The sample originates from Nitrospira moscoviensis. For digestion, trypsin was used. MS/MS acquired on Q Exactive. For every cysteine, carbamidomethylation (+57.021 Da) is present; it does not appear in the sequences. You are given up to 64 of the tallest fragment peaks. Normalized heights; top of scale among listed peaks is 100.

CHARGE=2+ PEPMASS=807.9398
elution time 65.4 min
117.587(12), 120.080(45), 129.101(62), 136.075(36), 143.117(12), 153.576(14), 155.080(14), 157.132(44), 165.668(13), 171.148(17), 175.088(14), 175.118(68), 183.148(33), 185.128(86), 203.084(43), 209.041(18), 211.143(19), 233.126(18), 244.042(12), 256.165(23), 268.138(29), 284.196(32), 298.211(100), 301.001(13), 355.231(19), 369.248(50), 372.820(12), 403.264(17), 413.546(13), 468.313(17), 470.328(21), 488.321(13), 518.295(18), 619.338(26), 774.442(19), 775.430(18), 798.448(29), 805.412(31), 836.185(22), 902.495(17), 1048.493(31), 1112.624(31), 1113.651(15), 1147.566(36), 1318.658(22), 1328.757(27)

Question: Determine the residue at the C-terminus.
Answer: K = lysine.

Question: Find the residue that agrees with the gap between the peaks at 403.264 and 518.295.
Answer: A residue mass of 115.027, that of aspartate (D), matches the observed gap of 115.031.

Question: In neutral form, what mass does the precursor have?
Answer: Subtract 1.00728 from the m/z and multiply the result by 2: 1613.865 Da.

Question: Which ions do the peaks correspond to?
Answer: y3 = 403.264, y4 = 518.295, y5 = 619.338, y6 = 805.412, y8 = 1048.493, y9 = 1147.566, b2 = 185.128, b3 = 298.211, b4 = 369.248, b5 = 468.313, y1-H2O = 129.101, a2 = 157.132, LAV internal = 284.196

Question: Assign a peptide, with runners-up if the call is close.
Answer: ALLAVVNEWTDKQK 99%

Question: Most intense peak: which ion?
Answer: m/z: 298.211 | Ion: b3 | Description: the first 3 residues (ALL), charge 1+

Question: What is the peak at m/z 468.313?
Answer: Ion: b5. m/z: 468.313. Corresponds to the first 5 residues (ALLAV), charge 1+.

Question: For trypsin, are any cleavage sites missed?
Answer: 1, after K12.

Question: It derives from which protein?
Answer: Alternative thymidylate synthase-like protein (NITMOv2_4862, A0A0K2GJU8), residues 313 to 326.